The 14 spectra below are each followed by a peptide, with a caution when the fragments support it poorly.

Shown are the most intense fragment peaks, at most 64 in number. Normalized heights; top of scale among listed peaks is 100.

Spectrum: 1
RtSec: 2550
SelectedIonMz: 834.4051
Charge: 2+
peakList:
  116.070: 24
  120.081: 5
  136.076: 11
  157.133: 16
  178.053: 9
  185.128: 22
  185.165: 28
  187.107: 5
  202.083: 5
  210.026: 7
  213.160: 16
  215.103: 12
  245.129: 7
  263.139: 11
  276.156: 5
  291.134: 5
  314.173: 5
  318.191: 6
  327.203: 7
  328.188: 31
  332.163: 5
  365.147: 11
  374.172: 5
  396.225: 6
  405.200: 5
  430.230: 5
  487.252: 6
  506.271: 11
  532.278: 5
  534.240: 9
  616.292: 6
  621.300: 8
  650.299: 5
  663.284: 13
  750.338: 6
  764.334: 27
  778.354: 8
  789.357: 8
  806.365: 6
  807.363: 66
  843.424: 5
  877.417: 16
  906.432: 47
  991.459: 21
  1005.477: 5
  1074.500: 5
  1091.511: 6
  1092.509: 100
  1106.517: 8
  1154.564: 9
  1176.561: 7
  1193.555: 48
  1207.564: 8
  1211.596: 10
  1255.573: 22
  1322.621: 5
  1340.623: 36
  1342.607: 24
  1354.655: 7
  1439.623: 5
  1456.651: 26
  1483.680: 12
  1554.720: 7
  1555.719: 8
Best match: IAE[+14.0157]FTTNLTEEEEK
How sure: high, 90%
Molecular formula: C72H114N16O29; Theoretical neutral mass: 1666.7938 Da; Bond coverage: 12 of 13; Source protein: Myosin-9 (MYH9, P35579)
What each peak is:
ion	m/z
y2	276.156
y3	405.200
y4	534.240
y5	663.284
y6	764.334
y7	877.417
y8	991.459
y9	1092.509
y10	1193.555
y11	1340.623
y12	1483.680
y13	1554.720
b2	185.128
b3	328.188
y9-H2O	1074.500
y11-H2O	1322.621
a2	157.133
int. AE[+14.0157]-CO	187.107
int. AE[+14.0157]	215.103
int. E[+14.0157]F-CO	263.139
int. E[+14.0157]F	291.134
int. TTNL	430.230
Imm-F	120.081
y13 iso1	1555.719

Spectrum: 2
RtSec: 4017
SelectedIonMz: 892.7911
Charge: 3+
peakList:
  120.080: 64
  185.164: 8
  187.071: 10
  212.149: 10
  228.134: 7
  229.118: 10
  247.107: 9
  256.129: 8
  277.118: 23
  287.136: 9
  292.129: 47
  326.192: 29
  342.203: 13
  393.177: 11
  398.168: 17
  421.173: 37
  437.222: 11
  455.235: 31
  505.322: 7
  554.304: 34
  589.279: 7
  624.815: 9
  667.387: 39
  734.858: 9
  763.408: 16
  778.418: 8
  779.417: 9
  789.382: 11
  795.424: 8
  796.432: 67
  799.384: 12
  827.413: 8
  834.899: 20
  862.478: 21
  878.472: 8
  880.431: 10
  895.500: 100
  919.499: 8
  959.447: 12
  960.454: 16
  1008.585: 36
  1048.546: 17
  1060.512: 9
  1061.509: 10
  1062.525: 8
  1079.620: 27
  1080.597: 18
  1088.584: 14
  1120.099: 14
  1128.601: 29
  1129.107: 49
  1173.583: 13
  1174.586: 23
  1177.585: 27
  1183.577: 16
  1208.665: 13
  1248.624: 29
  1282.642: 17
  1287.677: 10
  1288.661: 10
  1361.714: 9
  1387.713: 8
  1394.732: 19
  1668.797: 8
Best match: SGFEPASLK[+8.0142]EEVGEEAIVELVENGK[+8.0142]
How sure: very high, 99%
Molecular formula: C104[13C]12H186N24[15N]4O43; Theoretical neutral mass: 2675.3513 Da; Bond coverage: 15 of 24; Source protein: Myosin-9 (MYH9, P35579)
What each peak is:
ion	m/z
y2	212.149
y3	326.192
y4	455.235
y5	554.304
y6	667.387
y7	796.432
y8	895.500
y9	1008.585
y10	1079.620
y11	1208.665
y13	1394.732
y21^2+	1128.601
b3	292.129
b4	421.173
b8	789.382
b11	1183.577
b12	1282.642
b14^2+	734.858
b15^2+	799.384
b16	1668.797
b16^2+	834.899
y4-H2O	437.222
y7-H2O	778.418
y8-NH3	878.472
y21-NH3^2+	1120.099
a4	393.177
int. GE	187.071
int. EV	229.118
int. PAS	256.129
int. FE	277.118
int. IVE	342.203
int. PASLK[+8.0142]	505.322
Imm-F	120.080
y21^2+ iso1	1129.107

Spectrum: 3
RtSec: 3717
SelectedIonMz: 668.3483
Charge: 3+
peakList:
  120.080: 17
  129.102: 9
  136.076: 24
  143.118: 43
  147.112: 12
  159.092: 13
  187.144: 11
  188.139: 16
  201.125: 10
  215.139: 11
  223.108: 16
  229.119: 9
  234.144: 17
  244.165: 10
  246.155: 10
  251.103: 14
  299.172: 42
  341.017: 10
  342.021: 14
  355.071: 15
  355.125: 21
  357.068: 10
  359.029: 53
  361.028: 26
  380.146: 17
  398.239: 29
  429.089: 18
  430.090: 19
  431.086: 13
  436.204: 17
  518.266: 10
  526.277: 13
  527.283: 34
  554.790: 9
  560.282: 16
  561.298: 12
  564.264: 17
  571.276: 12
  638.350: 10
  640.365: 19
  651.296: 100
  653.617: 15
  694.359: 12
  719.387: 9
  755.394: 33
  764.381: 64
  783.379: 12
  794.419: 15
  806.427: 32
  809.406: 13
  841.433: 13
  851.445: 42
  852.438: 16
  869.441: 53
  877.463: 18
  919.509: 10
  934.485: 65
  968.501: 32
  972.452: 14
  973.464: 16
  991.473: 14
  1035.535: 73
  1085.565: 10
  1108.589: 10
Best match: [+57.0215]-LQVELDNVTGLLSQSDSK
How sure: moderate, 70%
What each peak is:
ion	m/z
y1	147.112
y2	234.144
y4	436.204
y5	564.264
y6	651.296
y7	764.381
y8	877.463
y9	934.485
y10	1035.535
y10^2+	518.266
b2	299.172
b3	398.239
b4	527.283
b5	640.365
b6	755.394
b7	869.441
b8	968.501
y1-H2O	129.102
a1	143.118
int. VT	201.125
int. VE	229.119

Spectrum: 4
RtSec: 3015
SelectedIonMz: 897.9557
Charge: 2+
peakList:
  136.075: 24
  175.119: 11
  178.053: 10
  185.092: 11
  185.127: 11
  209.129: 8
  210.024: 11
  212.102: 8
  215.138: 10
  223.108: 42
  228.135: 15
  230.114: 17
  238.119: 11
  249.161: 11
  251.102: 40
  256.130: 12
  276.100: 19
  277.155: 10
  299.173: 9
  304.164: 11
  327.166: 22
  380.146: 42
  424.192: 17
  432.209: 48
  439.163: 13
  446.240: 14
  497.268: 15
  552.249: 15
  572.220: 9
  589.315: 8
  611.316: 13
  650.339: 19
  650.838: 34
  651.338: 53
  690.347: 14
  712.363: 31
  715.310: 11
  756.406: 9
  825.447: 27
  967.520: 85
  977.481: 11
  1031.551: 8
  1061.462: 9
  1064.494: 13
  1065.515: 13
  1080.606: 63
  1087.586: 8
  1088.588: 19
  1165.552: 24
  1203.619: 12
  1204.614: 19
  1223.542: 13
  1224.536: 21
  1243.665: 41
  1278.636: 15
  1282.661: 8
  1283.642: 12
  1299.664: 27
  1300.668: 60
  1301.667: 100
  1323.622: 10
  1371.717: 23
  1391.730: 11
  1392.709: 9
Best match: YIM[+15.9949]QYIAAITNPSQR[+10.0083]
How sure: very high, 99%
Molecular formula: C73[13C]6H125N17[15N]4O24S; Theoretical neutral mass: 1793.9010 Da; Bond coverage: 10 of 14; Source protein: Unconventional myosin-Id (MYO1D, O94832)
What each peak is:
ion	m/z
y1	185.127
y4	497.268
y5	611.316
y6	712.363
y7	825.447
y9	967.520
y10	1080.606
y11	1243.665
y12	1371.717
b2	277.155
b3	424.192
b4	552.249
b5	715.310
a2	249.161
int. M[+15.9949]QY	439.163
Imm-Y	136.075

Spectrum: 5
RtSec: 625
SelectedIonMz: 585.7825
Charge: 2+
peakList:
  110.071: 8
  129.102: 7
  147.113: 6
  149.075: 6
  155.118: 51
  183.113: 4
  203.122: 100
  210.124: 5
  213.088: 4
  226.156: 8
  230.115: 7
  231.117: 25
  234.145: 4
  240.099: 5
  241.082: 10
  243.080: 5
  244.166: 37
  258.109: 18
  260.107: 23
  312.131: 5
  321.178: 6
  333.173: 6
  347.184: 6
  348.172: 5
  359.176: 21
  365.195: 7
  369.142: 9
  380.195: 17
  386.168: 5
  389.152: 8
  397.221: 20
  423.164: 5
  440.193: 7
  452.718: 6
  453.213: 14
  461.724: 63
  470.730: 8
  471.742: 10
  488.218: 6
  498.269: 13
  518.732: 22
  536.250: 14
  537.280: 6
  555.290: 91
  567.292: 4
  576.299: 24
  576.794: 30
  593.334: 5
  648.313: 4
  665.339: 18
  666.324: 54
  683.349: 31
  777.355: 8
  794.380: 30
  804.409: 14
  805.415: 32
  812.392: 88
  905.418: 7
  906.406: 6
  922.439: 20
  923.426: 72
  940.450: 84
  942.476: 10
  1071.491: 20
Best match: VMQEQGTH[+15.9949]PK
How sure: moderate, 75%
What each peak is:
ion	m/z
y1	147.113
y2	244.166
y3	397.221
y4	498.269
y5	555.290
y6	683.349
y7	812.392
y8	940.450
y8^2+	470.730
y9	1071.491
y9^2+	536.250
b2	231.117
b3	359.176
b4	488.218
y1-H2O	129.102
y2-H2O	226.156
y3-NH3	380.195
y5-H2O	537.280
y6-H2O	665.339
y6-NH3	666.324
y6-H2O^2+	333.173
y7-H2O	794.380
y8-H2O	922.439
y8-NH3	923.426
y8-H2O^2+	461.724
a2	203.122
int. QE-CO	230.115
int. QE-H2O	240.099
int. QE	258.109
int. MQ	260.107
int. GTH[+15.9949]	312.131
int. QEQ	386.168
int. MQE	389.152
int. QGTH[+15.9949]	440.193
Imm-H	110.071

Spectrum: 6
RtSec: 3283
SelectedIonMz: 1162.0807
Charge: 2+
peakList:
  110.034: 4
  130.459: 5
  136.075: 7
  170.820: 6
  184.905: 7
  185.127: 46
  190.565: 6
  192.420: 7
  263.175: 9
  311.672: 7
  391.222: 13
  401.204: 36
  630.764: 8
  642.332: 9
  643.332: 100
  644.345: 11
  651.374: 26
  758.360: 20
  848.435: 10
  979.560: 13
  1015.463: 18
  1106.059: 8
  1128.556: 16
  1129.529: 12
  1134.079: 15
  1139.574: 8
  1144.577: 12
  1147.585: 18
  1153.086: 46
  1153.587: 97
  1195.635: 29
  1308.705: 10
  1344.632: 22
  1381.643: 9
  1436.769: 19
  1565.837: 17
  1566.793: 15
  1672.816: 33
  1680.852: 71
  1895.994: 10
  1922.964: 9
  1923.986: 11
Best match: IR[+10.0083]ELESQISELQEDLESER[+10.0083]
How sure: very high, 99%
Molecular formula: C83[13C]12H159N19[15N]8O39; Theoretical neutral mass: 2322.1454 Da; Bond coverage: 9 of 18; Source protein: Myosin-9 (MYH9, P35579)
What each peak is:
ion	m/z
y1	185.127
y3	401.204
y5	643.332
y6	758.360
y8	1015.463
y9	1128.556
y11	1344.632
y14	1672.816
b5	651.374
b8	979.560
b10	1195.635
b11	1308.705
b12	1436.769
b13	1565.837
b14	1680.852
b16	1922.964
b2-NH3	263.175
b7-H2O	848.435
precursor-H2O^2+	1153.086
precursor-NH3^2+	1153.587

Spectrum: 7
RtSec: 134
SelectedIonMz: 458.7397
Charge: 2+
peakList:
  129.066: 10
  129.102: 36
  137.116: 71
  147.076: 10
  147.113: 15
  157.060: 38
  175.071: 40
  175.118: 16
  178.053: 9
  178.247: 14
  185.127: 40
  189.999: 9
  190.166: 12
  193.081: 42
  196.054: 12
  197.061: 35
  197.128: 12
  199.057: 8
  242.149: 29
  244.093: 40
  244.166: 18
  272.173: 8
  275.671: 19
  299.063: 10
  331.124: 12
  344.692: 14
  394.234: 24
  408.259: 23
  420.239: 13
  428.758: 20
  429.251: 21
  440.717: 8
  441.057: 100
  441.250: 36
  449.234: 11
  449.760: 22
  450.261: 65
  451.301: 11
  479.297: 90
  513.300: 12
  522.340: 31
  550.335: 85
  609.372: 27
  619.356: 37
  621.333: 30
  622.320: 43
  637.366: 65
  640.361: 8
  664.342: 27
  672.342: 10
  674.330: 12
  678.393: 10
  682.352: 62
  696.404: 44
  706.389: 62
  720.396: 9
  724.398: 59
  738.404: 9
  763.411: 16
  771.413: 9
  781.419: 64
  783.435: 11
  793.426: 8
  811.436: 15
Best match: R[+10.0083]AAVAASSSS
How sure: very high, 99%
Molecular formula: C29[13C]6H63N9[15N]4O15; Theoretical neutral mass: 915.4649 Da; Bond coverage: 6 of 9; Source protein: Large ribosomal subunit protein eL37 (RPL37, P61927)
What each peak is:
ion	m/z
y2	193.081
b4	408.259
b5	479.297
b6	550.335
b6^2+	275.671
b7	637.366
b8	724.398
b9	811.436
y2-H2O	175.071
b7-H2O	619.356
b8-H2O	706.389
b9-H2O	793.426
a5	451.301
a6	522.340
a7	609.372
a8	696.404
a9	783.435
int. AAV	242.149

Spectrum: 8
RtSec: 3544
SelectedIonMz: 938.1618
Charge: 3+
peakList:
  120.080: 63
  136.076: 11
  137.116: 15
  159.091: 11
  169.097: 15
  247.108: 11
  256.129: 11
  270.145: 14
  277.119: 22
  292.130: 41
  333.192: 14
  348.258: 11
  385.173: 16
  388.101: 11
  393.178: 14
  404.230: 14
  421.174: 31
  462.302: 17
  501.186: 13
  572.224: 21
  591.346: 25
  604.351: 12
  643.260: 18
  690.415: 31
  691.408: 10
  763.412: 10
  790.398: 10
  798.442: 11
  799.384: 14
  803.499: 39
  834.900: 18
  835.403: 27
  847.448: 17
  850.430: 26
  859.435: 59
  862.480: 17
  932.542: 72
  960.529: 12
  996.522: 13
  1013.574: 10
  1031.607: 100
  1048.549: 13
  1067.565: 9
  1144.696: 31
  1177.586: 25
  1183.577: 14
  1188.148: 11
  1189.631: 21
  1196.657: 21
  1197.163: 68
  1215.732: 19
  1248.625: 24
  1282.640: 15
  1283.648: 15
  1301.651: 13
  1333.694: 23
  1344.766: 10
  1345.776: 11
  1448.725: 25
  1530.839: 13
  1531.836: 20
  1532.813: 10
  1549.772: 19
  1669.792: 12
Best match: SGFEPASLK[+8.0142]EEVGEEAIVELVENGK[+8.0142]K[+8.0142]
How sure: very high, 99%
Molecular formula: C104[13C]18H198N24[15N]6O44; Theoretical neutral mass: 2811.4604 Da; Bond coverage: 14 of 25; Source protein: Myosin-9 (MYH9, P35579)
What each peak is:
ion	m/z
y3	348.258
y4	462.302
y5	591.346
y6	690.415
y7	803.499
y8	932.542
y9	1031.607
y10	1144.696
y11	1215.732
y12	1344.766
y14	1530.839
y22^2+	1196.657
b3	292.130
b4	421.174
b11	1183.577
b12	1282.640
b15^2+	799.384
b16^2+	834.900
y1-H2O	137.116
y22-NH3^2+	1188.148
a4	393.178
int. PA	169.097
int. PAS	256.129
int. FE	277.119
int. EPAS	385.173
Imm-F	120.080
b16^2+ iso1	835.403
b12 iso1	1283.648
y12 iso1	1345.776
y14 iso1	1531.836

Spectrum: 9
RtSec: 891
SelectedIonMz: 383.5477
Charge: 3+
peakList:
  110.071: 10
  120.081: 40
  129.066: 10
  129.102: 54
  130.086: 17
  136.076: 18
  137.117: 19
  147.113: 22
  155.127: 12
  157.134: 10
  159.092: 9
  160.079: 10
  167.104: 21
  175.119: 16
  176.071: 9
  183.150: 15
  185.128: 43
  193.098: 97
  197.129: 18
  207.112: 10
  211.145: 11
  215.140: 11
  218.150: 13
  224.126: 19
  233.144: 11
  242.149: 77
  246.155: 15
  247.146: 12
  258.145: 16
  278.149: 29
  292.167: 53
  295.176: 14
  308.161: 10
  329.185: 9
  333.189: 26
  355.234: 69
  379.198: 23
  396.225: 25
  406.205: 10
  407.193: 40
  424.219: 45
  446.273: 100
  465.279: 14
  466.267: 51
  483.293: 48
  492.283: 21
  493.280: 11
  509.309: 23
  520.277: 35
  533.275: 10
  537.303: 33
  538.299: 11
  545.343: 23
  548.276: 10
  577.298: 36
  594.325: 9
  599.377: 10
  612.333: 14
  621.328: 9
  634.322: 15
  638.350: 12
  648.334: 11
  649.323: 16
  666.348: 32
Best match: QR[+10.0083]ELEQLGR[+10.0083]
How sure: very high, 99%
Molecular formula: C34[13C]12H81N9[15N]8O16; Theoretical neutral mass: 1147.6213 Da; Bond coverage: 7 of 8; Source protein: Plectin (PLEC, Q15149)
What each peak is:
ion	m/z
y1	185.128
y2	242.149
y3	355.234
y4	483.293
y5	612.333
b2	295.176
b3	424.219
b4	537.303
b5	666.348
y4-H2O	465.279
y4-NH3	466.267
y5-H2O	594.325
b2-NH3	278.149
b3-H2O	406.205
b3-NH3	407.193
b4-NH3	520.277
b5-H2O	648.334
b5-NH3	649.323
a3	396.225
a4	509.309
a5	638.350

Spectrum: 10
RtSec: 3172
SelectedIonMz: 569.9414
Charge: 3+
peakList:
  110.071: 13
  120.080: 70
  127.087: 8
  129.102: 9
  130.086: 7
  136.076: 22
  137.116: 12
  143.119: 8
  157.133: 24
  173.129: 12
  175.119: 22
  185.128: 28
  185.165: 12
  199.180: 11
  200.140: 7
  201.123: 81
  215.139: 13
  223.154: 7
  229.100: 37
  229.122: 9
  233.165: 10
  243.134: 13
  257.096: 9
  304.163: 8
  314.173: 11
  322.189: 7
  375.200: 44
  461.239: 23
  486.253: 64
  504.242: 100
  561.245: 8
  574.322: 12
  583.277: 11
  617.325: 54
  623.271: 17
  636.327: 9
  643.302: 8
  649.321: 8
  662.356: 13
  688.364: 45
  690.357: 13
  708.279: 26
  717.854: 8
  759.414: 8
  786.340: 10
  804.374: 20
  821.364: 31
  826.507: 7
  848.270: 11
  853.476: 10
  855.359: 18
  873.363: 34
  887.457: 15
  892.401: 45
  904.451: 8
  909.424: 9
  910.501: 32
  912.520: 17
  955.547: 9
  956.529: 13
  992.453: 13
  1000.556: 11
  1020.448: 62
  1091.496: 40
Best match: C[+57.0215]LEN[-17.0265]AHLAQALEAER
How sure: moderate, 70%
What each peak is:
ion	m/z
y1	175.119
y2	304.163
y3	375.200
y4	504.242
y5	617.325
y6	688.364
y8	887.457
y13^2+	717.854
b6	708.279
b7	821.364
b8	892.401
b10	1091.496
int. ALE	314.173
int. AHL	322.189
Imm-H	110.071

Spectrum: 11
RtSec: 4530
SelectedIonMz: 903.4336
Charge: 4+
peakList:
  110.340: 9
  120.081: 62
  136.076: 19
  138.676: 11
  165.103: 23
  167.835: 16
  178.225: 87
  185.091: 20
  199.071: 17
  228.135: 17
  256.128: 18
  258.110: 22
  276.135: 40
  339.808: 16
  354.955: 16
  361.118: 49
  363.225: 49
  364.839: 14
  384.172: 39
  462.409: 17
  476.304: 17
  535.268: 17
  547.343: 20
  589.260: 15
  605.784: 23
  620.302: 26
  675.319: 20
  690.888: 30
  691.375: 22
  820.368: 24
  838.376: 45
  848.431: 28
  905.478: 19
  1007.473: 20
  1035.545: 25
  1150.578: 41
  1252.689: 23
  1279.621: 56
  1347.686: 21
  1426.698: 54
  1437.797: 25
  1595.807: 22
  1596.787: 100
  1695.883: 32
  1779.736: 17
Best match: FQSSAVM[+15.9949]ALQEAC[+57.0215]EAYLVGLFEDTNLC[+57.0215]AIHAK[+8.0142]
How sure: high, 90%
Molecular formula: C151[13C]6H244N38[15N]2O51S3; Theoretical neutral mass: 3609.7033 Da; Bond coverage: 12 of 31; Source protein: Histone H3.1 (H3C1, P68431)
What each peak is:
ion	m/z
y3	363.225
y4	476.304
y5	547.343
y9	1035.545
y10	1150.578
y12	1426.698
y14	1596.787
y15	1695.883
y15^2+	848.431
b2	276.135
b6	620.302
b8	838.376
b12	1279.621
b8-H2O	820.368
int. NL	228.135
int. QE	258.110
int. EAC[+57.0215]	361.118
Imm-F	120.081
Imm-Y	136.076

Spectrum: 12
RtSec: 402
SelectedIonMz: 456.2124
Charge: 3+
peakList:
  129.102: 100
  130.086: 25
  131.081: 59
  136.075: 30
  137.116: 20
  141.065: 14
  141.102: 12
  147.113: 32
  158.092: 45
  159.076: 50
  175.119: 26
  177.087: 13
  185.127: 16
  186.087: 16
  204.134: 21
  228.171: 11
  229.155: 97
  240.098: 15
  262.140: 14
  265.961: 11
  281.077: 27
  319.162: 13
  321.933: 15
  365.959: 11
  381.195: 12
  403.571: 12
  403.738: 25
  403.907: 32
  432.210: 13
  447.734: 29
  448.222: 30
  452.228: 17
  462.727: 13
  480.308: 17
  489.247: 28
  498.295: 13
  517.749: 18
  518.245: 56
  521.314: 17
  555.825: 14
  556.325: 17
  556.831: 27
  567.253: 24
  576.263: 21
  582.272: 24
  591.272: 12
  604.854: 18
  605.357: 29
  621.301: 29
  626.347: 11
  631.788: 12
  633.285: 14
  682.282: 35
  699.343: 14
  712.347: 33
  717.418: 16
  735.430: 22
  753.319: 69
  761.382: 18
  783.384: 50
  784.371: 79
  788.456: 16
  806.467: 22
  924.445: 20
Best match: NAEQYK[+57.0215]DQADK
How sure: very low, 35%
Alternative assignments: NAEQYKDQAD[+57.0215]K [very low, 20%]; NAEQYKD[+57.0215]QADK [very low, 15%]
Positional isomers that this scan does not fully resolve.
What each peak is (best match):
ion	m/z
y1	147.113
y2	262.140
y5	576.263
y6	761.382
y6^2+	381.195
y7	924.445
y7^2+	462.727
y9^2+	591.272
b2	186.087
y1-H2O	129.102
y1-NH3	130.086
y8-H2O^2+	517.749
y8-NH3^2+	518.245
y9-H2O^2+	582.272
a2	158.092
Imm-Y	136.075

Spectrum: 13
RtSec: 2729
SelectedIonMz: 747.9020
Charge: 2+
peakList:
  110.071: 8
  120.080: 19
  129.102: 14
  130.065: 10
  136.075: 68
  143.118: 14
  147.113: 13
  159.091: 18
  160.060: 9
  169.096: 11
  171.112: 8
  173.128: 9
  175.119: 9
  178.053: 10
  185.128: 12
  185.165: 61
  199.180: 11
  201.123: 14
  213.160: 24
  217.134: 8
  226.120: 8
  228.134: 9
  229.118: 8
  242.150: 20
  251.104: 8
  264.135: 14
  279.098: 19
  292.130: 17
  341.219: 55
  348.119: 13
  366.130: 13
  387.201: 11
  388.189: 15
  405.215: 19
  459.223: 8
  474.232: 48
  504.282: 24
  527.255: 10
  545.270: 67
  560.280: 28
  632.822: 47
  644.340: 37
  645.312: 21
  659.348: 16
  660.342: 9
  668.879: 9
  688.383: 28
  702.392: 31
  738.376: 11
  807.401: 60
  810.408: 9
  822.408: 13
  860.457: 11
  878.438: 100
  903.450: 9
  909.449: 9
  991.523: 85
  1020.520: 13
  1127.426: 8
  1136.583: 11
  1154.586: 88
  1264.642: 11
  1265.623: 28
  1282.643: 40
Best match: VIQYLAYVASSH[+15.9949]K
How sure: moderate, 75%
What each peak is:
ion	m/z
y1	147.113
y3	387.201
y4	474.232
y5	545.270
y6	644.340
y7	807.401
y8	878.438
y9	991.523
y10	1154.586
y11	1282.643
b2	213.160
b3	341.219
b4	504.282
y1-H2O	129.102
y5-H2O	527.255
y10-H2O	1136.583
y11-H2O	1264.642
y11-NH3	1265.623
y11-H2O^2+	632.822
a2	185.165
int. VA-CO	143.118
int. VA	171.112
int. LA	185.128
int. IQ	242.150
int. QY-CO	264.135
int. QY	292.130
int. IQY	405.215
Imm-H	110.071
Imm-Y	136.075

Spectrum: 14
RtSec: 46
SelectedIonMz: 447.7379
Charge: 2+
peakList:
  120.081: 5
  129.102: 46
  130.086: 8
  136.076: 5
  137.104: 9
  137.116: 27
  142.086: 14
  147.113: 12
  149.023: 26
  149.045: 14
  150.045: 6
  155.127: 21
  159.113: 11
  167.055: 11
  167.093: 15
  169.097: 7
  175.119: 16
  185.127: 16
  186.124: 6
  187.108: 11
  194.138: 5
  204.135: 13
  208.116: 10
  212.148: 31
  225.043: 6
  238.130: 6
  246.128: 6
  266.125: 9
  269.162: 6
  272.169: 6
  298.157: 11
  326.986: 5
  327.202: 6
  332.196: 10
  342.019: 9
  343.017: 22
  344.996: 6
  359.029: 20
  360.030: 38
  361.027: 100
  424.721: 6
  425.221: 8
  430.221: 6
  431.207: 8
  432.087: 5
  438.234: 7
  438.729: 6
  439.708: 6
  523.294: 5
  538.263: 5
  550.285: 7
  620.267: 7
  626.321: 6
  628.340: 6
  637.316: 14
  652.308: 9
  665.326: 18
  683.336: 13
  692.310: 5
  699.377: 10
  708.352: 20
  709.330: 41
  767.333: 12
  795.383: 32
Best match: T[-18.0106]KGTSSFGK
How sure: low, 40%
What each peak is:
ion	m/z
y1	147.113
y2	204.135
y4	438.234
y6	626.321
y7	683.336
b3	269.162
y1-H2O	129.102
y1-NH3	130.086
y2-H2O	186.124
y2-NH3	187.108
y7-H2O	665.326
precursor-H2O^2+	438.729
Imm-F	120.081

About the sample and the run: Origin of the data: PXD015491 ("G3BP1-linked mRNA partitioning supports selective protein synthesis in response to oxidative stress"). The sample originates from Homo sapiens. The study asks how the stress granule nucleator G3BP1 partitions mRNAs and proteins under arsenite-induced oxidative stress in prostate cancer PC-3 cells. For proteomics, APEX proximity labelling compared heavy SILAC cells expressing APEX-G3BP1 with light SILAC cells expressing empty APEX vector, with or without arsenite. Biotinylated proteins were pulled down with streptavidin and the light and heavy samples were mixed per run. SILAC (13C6-Arg, D4-Lys); APEX-G3BP1 or empty-vector APEX biotin-tyramide/H2O2 proximity labelling; streptavidin bead pull-down; light and heavy pull-downs mixed; Orbitrap Fusion Lumos LC-MS/MS. Sample details: strain: PC-3; material: cells; extract: streptavidin pull-down of APEX-biotinylated proteins; silac mix: light empty-vector APEX control and heavy APEX-G3BP1. enzyme=trypsin. Acquisition: HCD on Orbitrap Fusion Lumos.